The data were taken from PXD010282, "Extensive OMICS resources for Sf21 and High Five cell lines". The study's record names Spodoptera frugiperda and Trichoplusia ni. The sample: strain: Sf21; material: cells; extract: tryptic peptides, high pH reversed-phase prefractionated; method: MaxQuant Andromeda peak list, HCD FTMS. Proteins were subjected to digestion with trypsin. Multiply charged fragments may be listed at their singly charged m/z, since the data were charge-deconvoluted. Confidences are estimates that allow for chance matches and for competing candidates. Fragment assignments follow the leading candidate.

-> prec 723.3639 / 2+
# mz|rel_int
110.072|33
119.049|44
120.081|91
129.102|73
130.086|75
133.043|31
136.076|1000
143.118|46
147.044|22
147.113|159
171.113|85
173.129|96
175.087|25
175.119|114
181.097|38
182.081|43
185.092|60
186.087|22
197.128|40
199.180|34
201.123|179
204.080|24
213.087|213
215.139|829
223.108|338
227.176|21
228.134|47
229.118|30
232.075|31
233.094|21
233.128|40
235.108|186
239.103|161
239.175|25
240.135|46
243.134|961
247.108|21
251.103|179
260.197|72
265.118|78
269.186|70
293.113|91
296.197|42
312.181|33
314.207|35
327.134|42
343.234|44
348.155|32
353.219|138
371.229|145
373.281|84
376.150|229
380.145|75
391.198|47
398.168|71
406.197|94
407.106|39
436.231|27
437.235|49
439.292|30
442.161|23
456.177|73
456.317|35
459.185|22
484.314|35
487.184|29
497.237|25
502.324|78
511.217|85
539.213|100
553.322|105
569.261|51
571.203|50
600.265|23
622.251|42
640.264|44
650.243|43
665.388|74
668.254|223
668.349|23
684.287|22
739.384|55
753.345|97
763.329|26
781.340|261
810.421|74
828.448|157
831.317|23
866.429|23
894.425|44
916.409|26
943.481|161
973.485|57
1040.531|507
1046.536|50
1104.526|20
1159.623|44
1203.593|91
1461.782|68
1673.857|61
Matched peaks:
ion	m/z
y_1 +K	147.11
y_2 +I	260.20
y_3 +L	373.28
y_4 +E	502.32
y_5 +Y	665.39
y_6 +Y	828.45
y_7 +D	943.48
y_8 +P	1040.53
y_9 +Y	1203.59
b_2 +IE	243.13
b_3 +Y	406.20
b_6 +PDY	781.34
y_1-18	129.10
y_1-17	130.09
y_4-18	484.31
b_5-18	600.27
b_6-18	763.33
a_2	215.14
a_6	753.35
int(PD-28)	185.09
int(LI-28)	199.18
int(PD)	213.09
int(LI)	227.18
int(EY-28)	265.12
int(EY)	293.11
int(YY)	327.13
int(YPD)	376.15
int(DYY)	442.16
int(YYE)	456.18
int(YPDY)	539.21
int(YYEL)	569.26
int(DYYE)	571.20
int(PDYYE)	668.25
Y immonium	136.08
Peptide candidates:
* IEYPDYYELIK	0.99
Mods: none | Matched intensity: 61% | Stretches of unproven order: I1-E2